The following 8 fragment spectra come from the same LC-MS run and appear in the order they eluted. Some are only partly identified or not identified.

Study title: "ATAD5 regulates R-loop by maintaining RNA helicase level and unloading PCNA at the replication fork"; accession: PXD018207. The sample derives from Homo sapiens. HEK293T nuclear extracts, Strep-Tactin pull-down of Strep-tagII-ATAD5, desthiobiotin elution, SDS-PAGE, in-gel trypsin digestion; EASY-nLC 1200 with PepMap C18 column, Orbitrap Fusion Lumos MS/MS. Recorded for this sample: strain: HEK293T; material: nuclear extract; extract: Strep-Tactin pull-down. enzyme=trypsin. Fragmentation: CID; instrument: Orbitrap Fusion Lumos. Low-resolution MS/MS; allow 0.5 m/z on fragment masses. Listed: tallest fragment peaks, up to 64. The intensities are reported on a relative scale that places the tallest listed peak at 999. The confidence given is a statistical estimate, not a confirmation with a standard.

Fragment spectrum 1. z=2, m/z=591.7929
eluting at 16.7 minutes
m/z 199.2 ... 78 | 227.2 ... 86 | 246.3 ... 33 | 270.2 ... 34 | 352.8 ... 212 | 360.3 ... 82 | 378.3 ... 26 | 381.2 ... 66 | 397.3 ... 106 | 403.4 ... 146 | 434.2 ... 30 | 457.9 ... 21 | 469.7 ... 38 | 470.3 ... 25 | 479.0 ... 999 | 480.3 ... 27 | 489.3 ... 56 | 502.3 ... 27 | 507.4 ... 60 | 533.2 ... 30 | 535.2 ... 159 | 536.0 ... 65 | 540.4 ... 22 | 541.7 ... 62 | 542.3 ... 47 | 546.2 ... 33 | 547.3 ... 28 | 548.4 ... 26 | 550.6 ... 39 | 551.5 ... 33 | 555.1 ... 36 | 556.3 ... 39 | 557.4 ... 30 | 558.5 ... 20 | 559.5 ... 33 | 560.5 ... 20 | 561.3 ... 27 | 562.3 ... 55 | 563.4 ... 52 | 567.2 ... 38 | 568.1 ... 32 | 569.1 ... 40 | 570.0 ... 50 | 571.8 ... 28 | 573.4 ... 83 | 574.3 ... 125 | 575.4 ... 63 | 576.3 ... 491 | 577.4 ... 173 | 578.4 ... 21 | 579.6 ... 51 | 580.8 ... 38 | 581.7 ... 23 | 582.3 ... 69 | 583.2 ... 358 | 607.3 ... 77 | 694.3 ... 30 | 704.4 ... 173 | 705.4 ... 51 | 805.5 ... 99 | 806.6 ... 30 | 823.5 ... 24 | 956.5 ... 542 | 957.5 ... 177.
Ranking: {"ILC(triox)TKSENAR": "90%"}
Theoretical neutral mass: 1181.5710 Da; Share of listed intensity explained: 69%; Backbone bonds with an ion: 8 of 9
Identified fragments:
m/z 199.2 ... 78 <a2> | 227.2 ... 86 <b2> | 246.3 ... 33 <y2> | 270.2 ... 34 <n/a> | 352.8 ... 212 <y6++> | 360.3 ... 82 <y3> | 378.3 ... 26 <b3> | 381.2 ... 66 <n/a> | 397.3 ... 106 <n/a> | 403.4 ... 146 <y7++> | 434.2 ... 30 <n/a> | 457.9 ... 21 <n/a> | 469.7 ... 38 <n/a> | 470.3 ... 25 <n/a> | 479.0 ... 999 <y8++> | 480.3 ... 27 <n/a> | 489.3 ... 56 <y4> | 502.3 ... 27 <n/a> | 507.4 ... 60 <n/a> | 533.2 ... 30 <n/a> | 535.2 ... 159 <y9++> | 536.0 ... 65 <n/a> | 540.4 ... 22 <n/a> | 541.7 ... 62 <n/a> | 542.3 ... 47 <n/a> | 546.2 ... 33 <n/a> | 547.3 ... 28 <n/a> | 548.4 ... 26 <n/a> | 550.6 ... 39 <n/a> | 551.5 ... 33 <n/a> | 555.1 ... 36 <n/a> | 556.3 ... 39 <n/a> | 557.4 ... 30 <n/a> | 558.5 ... 20 <n/a> | 559.5 ... 33 <n/a> | 560.5 ... 20 <n/a> | 561.3 ... 27 <n/a> | 562.3 ... 55 <n/a> | 563.4 ... 52 <n/a> | 567.2 ... 38 <n/a> | 568.1 ... 32 <n/a> | 569.1 ... 40 <n/a> | 570.0 ... 50 <n/a> | 571.8 ... 28 <n/a> | 573.4 ... 83 <n/a> | 574.3 ... 125 <n/a> | 575.4 ... 63 <n/a> | 576.3 ... 491 <y5> | 577.4 ... 173 <y5 M+1> | 578.4 ... 21 <n/a> | 579.6 ... 51 <n/a> | 580.8 ... 38 <n/a> | 581.7 ... 23 <n/a> | 582.3 ... 69 <n/a> | 583.2 ... 358 <precursor-H2O++> | 607.3 ... 77 <b5> | 694.3 ... 30 <n/a> | 704.4 ... 173 <y6> | 705.4 ... 51 <y6 M+1> | 805.5 ... 99 <y7> | 806.6 ... 30 <n/a> | 823.5 ... 24 <b7> | 956.5 ... 542 <y8> | 957.5 ... 177 <y8 M+1>.

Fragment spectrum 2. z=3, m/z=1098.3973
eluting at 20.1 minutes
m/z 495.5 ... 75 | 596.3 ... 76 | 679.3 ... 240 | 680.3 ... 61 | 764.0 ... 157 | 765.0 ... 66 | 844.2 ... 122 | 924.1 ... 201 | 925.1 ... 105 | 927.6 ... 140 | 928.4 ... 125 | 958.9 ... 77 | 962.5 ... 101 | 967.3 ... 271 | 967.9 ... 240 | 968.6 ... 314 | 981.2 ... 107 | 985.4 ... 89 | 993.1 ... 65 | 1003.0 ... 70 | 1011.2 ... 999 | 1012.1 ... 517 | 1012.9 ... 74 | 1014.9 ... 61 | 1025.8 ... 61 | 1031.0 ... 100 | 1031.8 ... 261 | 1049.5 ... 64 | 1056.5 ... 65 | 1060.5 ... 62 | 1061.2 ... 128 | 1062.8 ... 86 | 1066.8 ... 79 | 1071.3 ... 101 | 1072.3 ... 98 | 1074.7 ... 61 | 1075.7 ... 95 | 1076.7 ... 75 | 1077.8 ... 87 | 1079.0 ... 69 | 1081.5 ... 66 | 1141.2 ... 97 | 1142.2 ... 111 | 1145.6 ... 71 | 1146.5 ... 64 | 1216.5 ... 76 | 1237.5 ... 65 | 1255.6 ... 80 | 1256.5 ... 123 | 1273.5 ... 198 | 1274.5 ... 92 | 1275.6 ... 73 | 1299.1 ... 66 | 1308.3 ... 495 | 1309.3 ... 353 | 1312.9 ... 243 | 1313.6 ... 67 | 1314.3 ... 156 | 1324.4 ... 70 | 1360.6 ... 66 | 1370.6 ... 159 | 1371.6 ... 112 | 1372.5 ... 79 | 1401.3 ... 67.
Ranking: {"TTC(cam)C(cam)RPSC(cam)C(triox)VSSC(cam)C(cam)RPQC(cam)C(cam)QTTC(cam)C(cam)R": "80%", "none of these": "20%"}
Identified fragments:
m/z 495.5 ... 75 <n/a> | 596.3 ... 76 <y4> | 679.3 ... 240 <b5> | 680.3 ... 61 <n/a> | 764.0 ... 157 <y11++> | 765.0 ... 66 <n/a> | 844.2 ... 122 <y12++> | 924.1 ... 201 <y13++> | 925.1 ... 105 <n/a> | 927.6 ... 140 <n/a> | 928.4 ... 125 <n/a> | 958.9 ... 77 <n/a> | 962.5 ... 101 <b15++> | 967.3 ... 271 <y14++ or y7-H2O> | 967.9 ... 240 <n/a> | 968.6 ... 314 <n/a> | 981.2 ... 107 <n/a> | 985.4 ... 89 <y7> | 993.1 ... 65 <n/a> | 1003.0 ... 70 <n/a> | 1011.2 ... 999 <y15++ or b16++> | 1012.1 ... 517 <n/a> | 1012.9 ... 74 <n/a> | 1014.9 ... 61 <n/a> | 1025.8 ... 61 <n/a> | 1031.0 ... 100 <n/a> | 1031.8 ... 261 <n/a> | 1049.5 ... 64 <n/a> | 1056.5 ... 65 <n/a> | 1060.5 ... 62 <y16++> | 1061.2 ... 128 <n/a> | 1062.8 ... 86 <n/a> | 1066.8 ... 79 <n/a> | 1071.3 ... 101 <n/a> | 1072.3 ... 98 <n/a> | 1074.7 ... 61 <n/a> | 1075.7 ... 95 <n/a> | 1076.7 ... 75 <n/a> | 1077.8 ... 87 <n/a> | 1079.0 ... 69 <n/a> | 1081.5 ... 66 <n/a> | 1141.2 ... 97 <n/a> | 1142.2 ... 111 <n/a> | 1145.6 ... 71 <y8> | 1146.5 ... 64 <y8 M+1> | 1216.5 ... 76 <n/a> | 1237.5 ... 65 <n/a> | 1255.6 ... 80 <n/a> | 1256.5 ... 123 <b10-NH3 or y9-NH3> | 1273.5 ... 198 <y9 or b10> | 1274.5 ... 92 <n/a> | 1275.6 ... 73 <n/a> | 1299.1 ... 66 <n/a> | 1308.3 ... 495 <y20++> | 1309.3 ... 353 <n/a> | 1312.9 ... 243 <n/a> | 1313.6 ... 67 <n/a> | 1314.3 ... 156 <n/a> | 1324.4 ... 70 <n/a> | 1360.6 ... 66 <b11> | 1370.6 ... 159 <y10> | 1371.6 ... 112 <y10 M+1> | 1372.5 ... 79 <n/a> | 1401.3 ... 67 <n/a>.

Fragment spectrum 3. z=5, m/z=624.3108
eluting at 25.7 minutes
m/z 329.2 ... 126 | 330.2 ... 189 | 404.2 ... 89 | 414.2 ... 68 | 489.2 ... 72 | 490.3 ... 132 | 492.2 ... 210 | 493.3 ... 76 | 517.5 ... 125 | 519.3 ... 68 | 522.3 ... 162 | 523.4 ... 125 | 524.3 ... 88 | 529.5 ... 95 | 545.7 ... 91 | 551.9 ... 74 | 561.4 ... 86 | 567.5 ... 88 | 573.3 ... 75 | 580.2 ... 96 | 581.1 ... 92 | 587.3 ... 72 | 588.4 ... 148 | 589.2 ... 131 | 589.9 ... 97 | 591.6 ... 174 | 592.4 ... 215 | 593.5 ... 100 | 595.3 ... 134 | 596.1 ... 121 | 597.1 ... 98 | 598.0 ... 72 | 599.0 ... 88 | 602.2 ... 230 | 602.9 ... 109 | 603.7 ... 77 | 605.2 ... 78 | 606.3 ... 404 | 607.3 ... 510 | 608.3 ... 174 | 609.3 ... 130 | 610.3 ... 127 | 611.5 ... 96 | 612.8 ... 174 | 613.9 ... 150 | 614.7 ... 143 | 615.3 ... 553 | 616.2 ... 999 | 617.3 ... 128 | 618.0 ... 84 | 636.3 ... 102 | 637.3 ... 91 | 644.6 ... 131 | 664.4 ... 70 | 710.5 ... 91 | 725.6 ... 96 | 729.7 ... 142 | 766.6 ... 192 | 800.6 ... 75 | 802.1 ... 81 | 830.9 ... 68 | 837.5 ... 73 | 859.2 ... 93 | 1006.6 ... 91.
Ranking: {"HQNVQLPREGQEDQGLTKDYGNSPLHR with an M+1 precursor": "70%", "HQNVQLPREGQEDQ(deam)GLTKDYGNSPLHR": "5%", "HQNVQLPREGQ(deam)EDQGLTKDYGNSPLHR": "5%", "none of these": "20%"}
Identified fragments (best match):
m/z 329.2 ... 126 <n/a> | 330.2 ... 189 <n/a> | 404.2 ... 89 <n/a> | 414.2 ... 68 <n/a> | 489.2 ... 72 <n/a> | 490.3 ... 132 <n/a> | 492.2 ... 210 <n/a> | 493.3 ... 76 <n/a> | 517.5 ... 125 <n/a> | 519.3 ... 68 <n/a> | 522.3 ... 162 <y4> | 523.4 ... 125 <n/a> | 524.3 ... 88 <n/a> | 529.5 ... 95 <n/a> | 545.7 ... 91 <n/a> | 551.9 ... 74 <b9++> | 561.4 ... 86 <n/a> | 567.5 ... 88 <n/a> | 573.3 ... 75 <n/a> | 580.2 ... 96 <n/a> | 581.1 ... 92 <n/a> | 587.3 ... 72 <n/a> | 588.4 ... 148 <n/a> | 589.2 ... 131 <n/a> | 589.9 ... 97 <n/a> | 591.6 ... 174 <n/a> | 592.4 ... 215 <n/a> | 593.5 ... 100 <n/a> | 595.3 ... 134 <n/a> | 596.1 ... 121 <n/a> | 597.1 ... 98 <n/a> | 598.0 ... 72 <n/a> | 599.0 ... 88 <n/a> | 602.2 ... 230 <n/a> | 602.9 ... 109 <n/a> | 603.7 ... 77 <n/a> | 605.2 ... 78 <n/a> | 606.3 ... 404 <n/a> | 607.3 ... 510 <b5> | 608.3 ... 174 <b5 M+1> | 609.3 ... 130 <n/a> | 610.3 ... 127 <n/a> | 611.5 ... 96 <n/a> | 612.8 ... 174 <n/a> | 613.9 ... 150 <n/a> | 614.7 ... 143 <n/a> | 615.3 ... 553 <n/a> | 616.2 ... 999 <n/a> | 617.3 ... 128 <n/a> | 618.0 ... 84 <n/a> | 636.3 ... 102 <n/a> | 637.3 ... 91 <n/a> | 644.6 ... 131 <n/a> | 664.4 ... 70 <n/a> | 710.5 ... 91 <n/a> | 725.6 ... 96 <n/a> | 729.7 ... 142 <y13++> | 766.6 ... 192 <b13++> | 800.6 ... 75 <n/a> | 802.1 ... 81 <n/a> | 830.9 ... 68 <n/a> | 837.5 ... 73 <y22+++> | 859.2 ... 93 <b15++> | 1006.6 ... 91 <n/a>.

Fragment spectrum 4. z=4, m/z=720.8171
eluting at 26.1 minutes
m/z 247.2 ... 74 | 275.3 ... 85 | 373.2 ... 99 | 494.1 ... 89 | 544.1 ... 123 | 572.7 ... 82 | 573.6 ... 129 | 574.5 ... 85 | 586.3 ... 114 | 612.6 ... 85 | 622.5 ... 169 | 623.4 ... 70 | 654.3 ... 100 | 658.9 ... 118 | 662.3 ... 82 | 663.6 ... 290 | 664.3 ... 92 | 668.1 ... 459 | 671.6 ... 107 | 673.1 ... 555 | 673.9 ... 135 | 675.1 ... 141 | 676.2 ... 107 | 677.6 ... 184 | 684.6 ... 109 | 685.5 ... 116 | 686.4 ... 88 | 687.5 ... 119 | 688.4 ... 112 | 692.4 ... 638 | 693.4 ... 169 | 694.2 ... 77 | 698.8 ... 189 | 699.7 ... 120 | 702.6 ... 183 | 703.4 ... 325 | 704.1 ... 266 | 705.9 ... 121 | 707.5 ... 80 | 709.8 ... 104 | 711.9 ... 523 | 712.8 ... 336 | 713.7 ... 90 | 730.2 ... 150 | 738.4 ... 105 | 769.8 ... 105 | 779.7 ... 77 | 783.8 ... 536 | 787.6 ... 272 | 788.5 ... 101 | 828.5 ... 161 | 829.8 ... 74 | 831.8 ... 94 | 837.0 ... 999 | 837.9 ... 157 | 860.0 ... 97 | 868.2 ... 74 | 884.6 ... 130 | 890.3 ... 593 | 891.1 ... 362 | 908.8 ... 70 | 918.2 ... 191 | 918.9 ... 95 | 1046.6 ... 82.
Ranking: {"DPC(cam)C(cam)C(cam)R(cit)PVTC(cam)QTTVC(cam)RPVTC(cam)VPR": "55%", "DPC(cam)C(cam)C(cam)RPVTC(cam)Q(deam)TTVC(cam)RPVTC(cam)VPR": "30%", "none of these": "15%"}
Identified fragments (best match):
m/z 247.2 ... 74 <n/a> | 275.3 ... 85 <n/a> | 373.2 ... 99 <b3> | 494.1 ... 89 <n/a> | 544.1 ... 123 <n/a> | 572.7 ... 82 <n/a> | 573.6 ... 129 <n/a> | 574.5 ... 85 <n/a> | 586.3 ... 114 <n/a> | 612.6 ... 85 <n/a> | 622.5 ... 169 <y10++> | 623.4 ... 70 <n/a> | 654.3 ... 100 <b10++> | 658.9 ... 118 <n/a> | 662.3 ... 82 <n/a> | 663.6 ... 290 <n/a> | 664.3 ... 92 <n/a> | 668.1 ... 459 <n/a> | 671.6 ... 107 <n/a> | 673.1 ... 555 <y11++> | 673.9 ... 135 <n/a> | 675.1 ... 141 <b5-H2O> | 676.2 ... 107 <n/a> | 677.6 ... 184 <n/a> | 684.6 ... 109 <n/a> | 685.5 ... 116 <n/a> | 686.4 ... 88 <n/a> | 687.5 ... 119 <n/a> | 688.4 ... 112 <n/a> | 692.4 ... 638 <n/a> | 693.4 ... 169 <n/a> | 694.2 ... 77 <n/a> | 698.8 ... 189 <n/a> | 699.7 ... 120 <n/a> | 702.6 ... 183 <n/a> | 703.4 ... 325 <n/a> | 704.1 ... 266 <n/a> | 705.9 ... 121 <n/a> | 707.5 ... 80 <n/a> | 709.8 ... 104 <n/a> | 711.9 ... 523 <n/a> | 712.8 ... 336 <n/a> | 713.7 ... 90 <n/a> | 730.2 ... 150 <y18+++> | 738.4 ... 105 <n/a> | 769.8 ... 105 <n/a> | 779.7 ... 77 <n/a> | 783.8 ... 536 <y19+++> | 787.6 ... 272 <y13++> | 788.5 ... 101 <n/a> | 828.5 ... 161 <y7> | 829.8 ... 74 <n/a> | 831.8 ... 94 <n/a> | 837.0 ... 999 <y20+++> | 837.9 ... 157 <n/a> | 860.0 ... 97 <b14-H2O++> | 868.2 ... 74 <n/a> | 884.6 ... 130 <n/a> | 890.3 ... 593 <y21+++> | 891.1 ... 362 <n/a> | 908.8 ... 70 <y15-H2O++> | 918.2 ... 191 <y15++> | 918.9 ... 95 <n/a> | 1046.6 ... 82 <n/a>.

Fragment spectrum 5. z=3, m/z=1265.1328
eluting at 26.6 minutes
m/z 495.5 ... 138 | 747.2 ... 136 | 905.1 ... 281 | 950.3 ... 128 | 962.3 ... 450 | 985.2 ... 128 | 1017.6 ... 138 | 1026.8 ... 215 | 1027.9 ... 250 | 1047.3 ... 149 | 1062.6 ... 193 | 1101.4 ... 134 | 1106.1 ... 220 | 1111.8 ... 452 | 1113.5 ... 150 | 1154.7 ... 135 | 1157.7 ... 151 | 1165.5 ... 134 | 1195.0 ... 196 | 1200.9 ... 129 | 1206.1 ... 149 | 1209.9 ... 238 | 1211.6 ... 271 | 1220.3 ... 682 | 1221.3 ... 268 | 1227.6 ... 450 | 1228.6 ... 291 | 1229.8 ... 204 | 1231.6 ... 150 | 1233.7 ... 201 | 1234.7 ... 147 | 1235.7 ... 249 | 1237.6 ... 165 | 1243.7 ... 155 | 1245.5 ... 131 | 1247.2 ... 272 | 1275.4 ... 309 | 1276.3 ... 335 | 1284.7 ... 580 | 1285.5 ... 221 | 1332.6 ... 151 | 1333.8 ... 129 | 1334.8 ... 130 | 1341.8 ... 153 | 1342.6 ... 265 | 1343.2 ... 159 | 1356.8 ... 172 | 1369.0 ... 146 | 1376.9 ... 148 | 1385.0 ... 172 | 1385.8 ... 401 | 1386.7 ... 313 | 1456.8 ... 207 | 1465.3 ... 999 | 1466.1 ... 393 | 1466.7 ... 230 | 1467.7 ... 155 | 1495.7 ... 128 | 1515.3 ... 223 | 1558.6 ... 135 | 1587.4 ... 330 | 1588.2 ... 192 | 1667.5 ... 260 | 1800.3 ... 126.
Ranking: {"VNSC(cam)C(cam)GSVC(cam)SDQGC(cam)GLEN(deam)C(cam)C(cam)RPSYC(cam)QTTC(cam)C(cam)R": "90%"}
Theoretical neutral mass: 3792.3700 Da; Share of listed intensity explained: 42%; Backbone bonds with an ion: 15 of 30
Identified fragments:
m/z 495.5 ... 138 <n/a> | 747.2 ... 136 <b7-H2O> | 905.1 ... 281 <y13++> | 950.3 ... 128 <n/a> | 962.3 ... 450 <y14++> | 985.2 ... 128 <y7> | 1017.6 ... 138 <n/a> | 1026.8 ... 215 <y15++> | 1027.9 ... 250 <n/a> | 1047.3 ... 149 <n/a> | 1062.6 ... 193 <n/a> | 1101.4 ... 134 <n/a> | 1106.1 ... 220 <n/a> | 1111.8 ... 452 <y17++ or y27+++> | 1113.5 ... 150 <n/a> | 1154.7 ... 135 <n/a> | 1157.7 ... 151 <n/a> | 1165.5 ... 134 <n/a> | 1195.0 ... 196 <n/a> | 1200.9 ... 129 <n/a> | 1206.1 ... 149 <n/a> | 1209.9 ... 238 <n/a> | 1211.6 ... 271 <y19-H2O++> | 1220.3 ... 682 <y19++> | 1221.3 ... 268 <n/a> | 1227.6 ... 450 <n/a> | 1228.6 ... 291 <n/a> | 1229.8 ... 204 <n/a> | 1231.6 ... 150 <b21++> | 1233.7 ... 201 <n/a> | 1234.7 ... 147 <n/a> | 1235.7 ... 249 <y9> | 1237.6 ... 165 <n/a> | 1243.7 ... 155 <n/a> | 1245.5 ... 131 <n/a> | 1247.2 ... 272 <n/a> | 1275.4 ... 309 <n/a> | 1276.3 ... 335 <n/a> | 1284.7 ... 580 <y20++> | 1285.5 ... 221 <n/a> | 1332.6 ... 151 <y10> | 1333.8 ... 129 <y10 M+1> | 1334.8 ... 130 <n/a> | 1341.8 ... 153 <y21++> | 1342.6 ... 265 <n/a> | 1343.2 ... 159 <n/a> | 1356.8 ... 172 <n/a> | 1369.0 ... 146 <n/a> | 1376.9 ... 148 <n/a> | 1385.0 ... 172 <n/a> | 1385.8 ... 401 <y22++> | 1386.7 ... 313 <n/a> | 1456.8 ... 207 <n/a> | 1465.3 ... 999 <y23++> | 1466.1 ... 393 <n/a> | 1466.7 ... 230 <n/a> | 1467.7 ... 155 <n/a> | 1495.7 ... 128 <n/a> | 1515.3 ... 223 <y24++> | 1558.6 ... 135 <y25++> | 1587.4 ... 330 <y26++> | 1588.2 ... 192 <n/a> | 1667.5 ... 260 <y27++> | 1800.3 ... 126 <n/a>.

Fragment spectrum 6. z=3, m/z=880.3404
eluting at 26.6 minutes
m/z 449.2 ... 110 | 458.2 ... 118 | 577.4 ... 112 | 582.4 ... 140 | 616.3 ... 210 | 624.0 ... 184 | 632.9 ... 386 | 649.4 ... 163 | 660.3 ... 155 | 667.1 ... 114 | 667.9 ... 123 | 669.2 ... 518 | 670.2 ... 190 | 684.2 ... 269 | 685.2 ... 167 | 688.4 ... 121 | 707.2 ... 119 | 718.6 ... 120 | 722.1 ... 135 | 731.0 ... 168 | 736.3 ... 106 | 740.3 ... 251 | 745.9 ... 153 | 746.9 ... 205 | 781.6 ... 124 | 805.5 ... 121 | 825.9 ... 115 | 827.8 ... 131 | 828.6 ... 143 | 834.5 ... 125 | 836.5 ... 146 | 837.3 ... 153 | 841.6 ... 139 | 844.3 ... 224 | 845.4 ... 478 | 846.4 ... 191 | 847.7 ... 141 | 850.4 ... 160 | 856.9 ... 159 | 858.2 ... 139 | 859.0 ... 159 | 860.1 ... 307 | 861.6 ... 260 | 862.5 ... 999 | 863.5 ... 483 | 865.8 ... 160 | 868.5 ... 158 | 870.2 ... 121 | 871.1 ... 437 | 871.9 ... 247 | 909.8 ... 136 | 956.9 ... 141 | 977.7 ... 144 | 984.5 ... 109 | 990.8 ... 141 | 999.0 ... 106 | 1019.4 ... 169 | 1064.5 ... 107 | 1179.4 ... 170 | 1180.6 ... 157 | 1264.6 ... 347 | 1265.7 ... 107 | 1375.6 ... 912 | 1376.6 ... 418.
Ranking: no confident match

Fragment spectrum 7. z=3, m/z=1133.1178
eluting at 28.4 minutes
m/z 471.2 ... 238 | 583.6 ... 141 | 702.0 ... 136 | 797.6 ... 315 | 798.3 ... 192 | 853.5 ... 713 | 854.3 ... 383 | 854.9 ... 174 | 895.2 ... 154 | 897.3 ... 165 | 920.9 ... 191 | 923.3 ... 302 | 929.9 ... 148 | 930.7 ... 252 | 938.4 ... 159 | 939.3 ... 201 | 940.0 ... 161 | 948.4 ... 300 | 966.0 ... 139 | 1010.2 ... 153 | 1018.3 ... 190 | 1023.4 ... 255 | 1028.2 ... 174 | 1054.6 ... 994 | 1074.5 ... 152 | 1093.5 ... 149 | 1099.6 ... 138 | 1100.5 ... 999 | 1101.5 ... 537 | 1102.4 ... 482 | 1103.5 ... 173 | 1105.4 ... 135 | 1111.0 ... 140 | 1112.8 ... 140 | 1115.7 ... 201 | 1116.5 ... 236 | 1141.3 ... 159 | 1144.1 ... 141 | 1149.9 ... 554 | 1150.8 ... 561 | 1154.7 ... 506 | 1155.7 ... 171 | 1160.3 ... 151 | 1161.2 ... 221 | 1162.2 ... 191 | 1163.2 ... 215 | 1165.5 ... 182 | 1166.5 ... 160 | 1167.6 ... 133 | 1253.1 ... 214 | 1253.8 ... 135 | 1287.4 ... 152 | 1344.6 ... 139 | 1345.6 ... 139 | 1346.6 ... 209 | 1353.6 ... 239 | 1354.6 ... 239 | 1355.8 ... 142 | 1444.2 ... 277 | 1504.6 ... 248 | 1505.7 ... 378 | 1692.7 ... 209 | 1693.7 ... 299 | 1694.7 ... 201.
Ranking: {"VSC(cam)HTTC(cam)YRPAC(cam)VISTC(triox)PRPVC(cam)C(cam)ASSC(cam)C(cam)": "30%", "none of these": "70%"}
Identified fragments:
m/z 471.2 ... 238 <n/a> | 583.6 ... 141 <b9++> | 702.0 ... 136 <n/a> | 797.6 ... 315 <n/a> | 798.3 ... 192 <n/a> | 853.5 ... 713 <b14++> | 854.3 ... 383 <n/a> | 854.9 ... 174 <n/a> | 895.2 ... 154 <n/a> | 897.3 ... 165 <b15++> | 920.9 ... 191 <n/a> | 923.3 ... 302 <n/a> | 929.9 ... 148 <n/a> | 930.7 ... 252 <n/a> | 938.4 ... 159 <n/a> | 939.3 ... 201 <n/a> | 940.0 ... 161 <n/a> | 948.4 ... 300 <n/a> | 966.0 ... 139 <n/a> | 1010.2 ... 153 <n/a> | 1018.3 ... 190 <n/a> | 1023.4 ... 255 <n/a> | 1028.2 ... 174 <n/a> | 1054.6 ... 994 <n/a> | 1074.5 ... 152 <n/a> | 1093.5 ... 149 <n/a> | 1099.6 ... 138 <n/a> | 1100.5 ... 999 <y9> | 1101.5 ... 537 <y9 M+1> | 1102.4 ... 482 <n/a> | 1103.5 ... 173 <n/a> | 1105.4 ... 135 <n/a> | 1111.0 ... 140 <n/a> | 1112.8 ... 140 <n/a> | 1115.7 ... 201 <n/a> | 1116.5 ... 236 <n/a> | 1141.3 ... 159 <n/a> | 1144.1 ... 141 <n/a> | 1149.9 ... 554 <b19++> | 1150.8 ... 561 <n/a> | 1154.7 ... 506 <n/a> | 1155.7 ... 171 <n/a> | 1160.3 ... 151 <n/a> | 1161.2 ... 221 <n/a> | 1162.2 ... 191 <n/a> | 1163.2 ... 215 <n/a> | 1165.5 ... 182 <b9> | 1166.5 ... 160 <b9 M+1> | 1167.6 ... 133 <n/a> | 1253.1 ... 214 <n/a> | 1253.8 ... 135 <n/a> | 1287.4 ... 152 <n/a> | 1344.6 ... 139 <n/a> | 1345.6 ... 139 <n/a> | 1346.6 ... 209 <n/a> | 1353.6 ... 239 <y11> | 1354.6 ... 239 <y11 M+1> | 1355.8 ... 142 <n/a> | 1444.2 ... 277 <n/a> | 1504.6 ... 248 <y12> | 1505.7 ... 378 <n/a> | 1692.7 ... 209 <y14> | 1693.7 ... 299 <n/a> | 1694.7 ... 201 <n/a>.

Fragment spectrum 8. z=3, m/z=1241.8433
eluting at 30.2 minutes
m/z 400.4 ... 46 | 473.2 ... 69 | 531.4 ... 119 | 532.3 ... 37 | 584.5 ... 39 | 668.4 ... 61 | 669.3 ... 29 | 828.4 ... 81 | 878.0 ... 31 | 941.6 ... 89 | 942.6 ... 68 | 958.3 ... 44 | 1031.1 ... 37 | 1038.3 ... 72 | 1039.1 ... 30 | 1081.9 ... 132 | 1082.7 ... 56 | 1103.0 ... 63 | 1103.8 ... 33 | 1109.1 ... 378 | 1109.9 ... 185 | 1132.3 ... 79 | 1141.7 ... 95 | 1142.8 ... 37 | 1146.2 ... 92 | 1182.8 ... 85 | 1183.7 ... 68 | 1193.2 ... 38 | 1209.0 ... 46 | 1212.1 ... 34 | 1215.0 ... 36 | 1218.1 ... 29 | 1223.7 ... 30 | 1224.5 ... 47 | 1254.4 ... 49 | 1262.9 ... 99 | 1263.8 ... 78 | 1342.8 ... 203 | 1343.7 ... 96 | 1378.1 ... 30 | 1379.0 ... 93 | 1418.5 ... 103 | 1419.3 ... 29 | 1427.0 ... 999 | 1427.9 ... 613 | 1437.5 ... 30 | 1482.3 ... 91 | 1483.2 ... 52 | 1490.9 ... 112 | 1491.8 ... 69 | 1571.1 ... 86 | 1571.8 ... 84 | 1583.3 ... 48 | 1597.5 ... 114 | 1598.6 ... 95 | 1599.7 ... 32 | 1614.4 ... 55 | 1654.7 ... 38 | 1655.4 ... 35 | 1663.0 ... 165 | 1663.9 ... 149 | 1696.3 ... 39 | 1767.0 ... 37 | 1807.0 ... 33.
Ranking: {"C(cam)Q(-nh3)QPSC(cam)QPAC(cam)C(cam)TTSC(cam)C(cam)RPSSSVSLLC(cam)HPVC(cam)R": "35%", "C(cam)QQ(-nh3)PSC(cam)QPAC(cam)C(cam)TTSC(cam)C(cam)RPSSSVSLLC(cam)HPVC(cam)R": "35%", "none of these": "30%"}
Identified fragments (best match):
m/z 400.4 ... 46 <b3> | 473.2 ... 69 <n/a> | 531.4 ... 119 <y4> | 532.3 ... 37 <y4 M+1> | 584.5 ... 39 <n/a> | 668.4 ... 61 <y5> | 669.3 ... 29 <y5 M+1> | 828.4 ... 81 <y6> | 878.0 ... 31 <y15++> | 941.6 ... 89 <y7> | 942.6 ... 68 <y7 M+1> | 958.3 ... 44 <y16++> | 1031.1 ... 37 <n/a> | 1038.3 ... 72 <y17++> | 1039.1 ... 30 <n/a> | 1081.9 ... 132 <y18++> | 1082.7 ... 56 <n/a> | 1103.0 ... 63 <n/a> | 1103.8 ... 33 <n/a> | 1109.1 ... 378 <y28+++> | 1109.9 ... 185 <n/a> | 1132.3 ... 79 <y19++> | 1141.7 ... 95 <y9> | 1142.8 ... 37 <y9 M+1> | 1146.2 ... 92 <n/a> | 1182.8 ... 85 <y20++> | 1183.7 ... 68 <n/a> | 1193.2 ... 38 <n/a> | 1209.0 ... 46 <n/a> | 1212.1 ... 34 <n/a> | 1215.0 ... 36 <n/a> | 1218.1 ... 29 <n/a> | 1223.7 ... 30 <y10-NH3> | 1224.5 ... 47 <n/a> | 1254.4 ... 49 <n/a> | 1262.9 ... 99 <y21++> | 1263.8 ... 78 <n/a> | 1342.8 ... 203 <y22++> | 1343.7 ... 96 <n/a> | 1378.1 ... 30 <y23++> | 1379.0 ... 93 <n/a> | 1418.5 ... 103 <n/a> | 1419.3 ... 29 <n/a> | 1427.0 ... 999 <y24++> | 1427.9 ... 613 <n/a> | 1437.5 ... 30 <n/a> | 1482.3 ... 91 <n/a> | 1483.2 ... 52 <n/a> | 1490.9 ... 112 <y25++> | 1491.8 ... 69 <n/a> | 1571.1 ... 86 <y26++> | 1571.8 ... 84 <n/a> | 1583.3 ... 48 <n/a> | 1597.5 ... 114 <b27++> | 1598.6 ... 95 <n/a> | 1599.7 ... 32 <n/a> | 1614.4 ... 55 <y27++> | 1654.7 ... 38 <n/a> | 1655.4 ... 35 <n/a> | 1663.0 ... 165 <y28++> | 1663.9 ... 149 <n/a> | 1696.3 ... 39 <n/a> | 1767.0 ... 37 <n/a> | 1807.0 ... 33 <n/a>.